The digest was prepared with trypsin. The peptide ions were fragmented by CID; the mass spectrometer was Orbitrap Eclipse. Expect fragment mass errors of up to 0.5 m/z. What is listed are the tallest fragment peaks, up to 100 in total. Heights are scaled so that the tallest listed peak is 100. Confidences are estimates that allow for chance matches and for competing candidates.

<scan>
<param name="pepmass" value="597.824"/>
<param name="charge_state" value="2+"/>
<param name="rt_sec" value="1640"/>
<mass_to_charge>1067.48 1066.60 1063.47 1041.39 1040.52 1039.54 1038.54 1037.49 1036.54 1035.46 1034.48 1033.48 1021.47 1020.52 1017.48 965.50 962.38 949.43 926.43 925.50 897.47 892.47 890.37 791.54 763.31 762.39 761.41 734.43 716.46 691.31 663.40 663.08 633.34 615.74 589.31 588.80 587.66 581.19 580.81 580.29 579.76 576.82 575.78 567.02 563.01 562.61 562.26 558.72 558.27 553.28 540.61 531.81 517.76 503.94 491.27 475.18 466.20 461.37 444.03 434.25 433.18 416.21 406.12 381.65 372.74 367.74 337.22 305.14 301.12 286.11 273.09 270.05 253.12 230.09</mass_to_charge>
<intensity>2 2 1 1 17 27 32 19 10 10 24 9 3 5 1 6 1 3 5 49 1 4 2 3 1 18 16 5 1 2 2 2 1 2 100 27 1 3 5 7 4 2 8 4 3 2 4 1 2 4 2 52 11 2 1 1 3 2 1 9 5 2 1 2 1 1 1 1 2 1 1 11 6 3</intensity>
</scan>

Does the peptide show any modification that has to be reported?
Yes, the peptide has a TMTpro tag on the N-terminus.

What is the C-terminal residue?
Residue: arginine (R).

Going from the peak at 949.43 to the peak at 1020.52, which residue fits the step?
Gap of 71.09 observed, consistent with residue mass 71.04 for alanine (A).

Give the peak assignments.
761.41	y9+
434.25	b1+ +(+304.21)-E
562.26	b3+ +GA
663.40	b4+ +T
734.43	b5+ +A
791.54	b6+ +G
892.47	b7+ +T
949.43	b8+ +G
1020.52	b9+ +A
588.80	p-H2O++
1021.47	b9+ iso1

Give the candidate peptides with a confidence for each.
{"(+304.21)-EGATAGTGAR": "99%"}

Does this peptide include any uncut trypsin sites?
No site was missed.

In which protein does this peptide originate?
Protein kinase domain-containing protein (KY5_4863, A0A291QDU4), residues 71 to 80.

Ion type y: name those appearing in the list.
y9.